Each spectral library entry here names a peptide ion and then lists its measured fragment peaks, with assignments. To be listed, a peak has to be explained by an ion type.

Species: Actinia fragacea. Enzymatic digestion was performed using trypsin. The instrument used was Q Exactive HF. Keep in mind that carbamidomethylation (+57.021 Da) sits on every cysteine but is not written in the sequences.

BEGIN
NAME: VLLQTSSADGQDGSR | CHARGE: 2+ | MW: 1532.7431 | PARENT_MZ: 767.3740
MZ	rel. int. [%]	Annotation
1080.4493	100	y11
213.1587	73	b2
979.4011	67	y10
619.2761	42	y6
185.1641	41	a2
892.3698	38	y9
242.1488	36	LQ internal
1208.5055	35	y12
319.1707	29	y3
805.3400	24	y8
1321.5918	22	y13
734.3015	21	y7
1191.4849	17	y12-NH3
595.7522	15	y12-H2O²⁺
326.2424	13	b3
101.0708	11	immonium Q
343.1960	10	LQT internal
652.2931	9	y13-H2O²⁺
230.1128	9	QT internal
434.1967	8	y4
355.2322	7	LLQ internal
1190.4982	7	y12-H2O
1062.4408	6	y11-H2O
212.1019	6	QT-H2O internal
175.1183	6	y1
961.3931	5	y10-H2O
454.2998	5	b4
END
Estimated confidence: 0.90

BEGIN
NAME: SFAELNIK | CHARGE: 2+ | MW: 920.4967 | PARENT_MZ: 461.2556
MZ	rel. int. [%]	Annotation
207.1119	100	a2
687.3997	41	y6
120.0805	40	immonium F
235.1066	15	b2
487.3210	12	y4
428.2118	11	AELN internal
616.3628	10	y5
228.1332	8	LN internal
374.2378	7	y3
201.0861	7	AE internal
147.1122	6	y1
260.1960	6	y2
129.1018	6	y1-H2O
357.2115	4	y3-NH3
357.1753	3	ELN internal
314.1707	3	AEL internal
200.1385	3	LN-CO internal
191.1170	3	FA-CO internal
130.0858	2	y1-NH3
339.1643	2	ELN-H2O internal
173.0915	2	AE-CO internal
306.1429	2	b3
598.3533	2	y5-H2O
219.1119	1	FA internal
102.0549	1	immonium E
341.2175	1	LNI internal
470.2580	1	ELNI internal
470.2956	1	y4-NH3
END
Estimated confidence: 0.99

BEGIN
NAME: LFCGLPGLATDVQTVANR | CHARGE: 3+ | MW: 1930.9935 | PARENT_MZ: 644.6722
MZ	rel. int. [%]	Annotation
120.0805	100	immonium F
688.3682	92	y6
560.3112	71	y5
787.4427	65	y7
360.1978	52	y3
555.2720	51	PGLATD internal
331.1418	47	CGL internal
459.2641	43	y4
902.4606	42	y8
233.1635	42	a2
175.1181	41	y1
671.3408	40	y6-NH3
1003.5067	39	y9
591.2924	31	b5
339.2006	29	PGLA internal
563.2969	28	a5
101.0708	27	immonium Q
662.3459	27	y13-H2O²⁺
478.2091	27	b4
133.0425	26	immonium C(cam)
745.3660	21	b7
858.4498	21	b8
929.4814	20	b9
268.1652	20	GLP internal
325.1860	18	GLPG internal
END
Estimated confidence: 0.99

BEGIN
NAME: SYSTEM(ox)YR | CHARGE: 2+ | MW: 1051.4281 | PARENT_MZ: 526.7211
MZ	rel. int. [%]	Annotation
223.1067	100	a2
738.3374	49	y6-CH4SO
802.3350	29	y6
136.0752	28	immonium Y
251.1017	13	b2
651.3062	10	y5-CH4SO
614.2557	8	y4
175.1183	8	y1
715.3040	7	y5
550.2579	5	y4-CH4SO
485.2149	3	y3
421.2161	3	y3-CH4SO
102.0550	3	immonium E
338.1798	2	y2
158.0914	2	y1-NH3
784.3239	2	y6-H2O
338.1339	2	b3
320.1234	2	b3-H2O
392.6671	2	y6-H2O²⁺
END
Estimated confidence: 0.99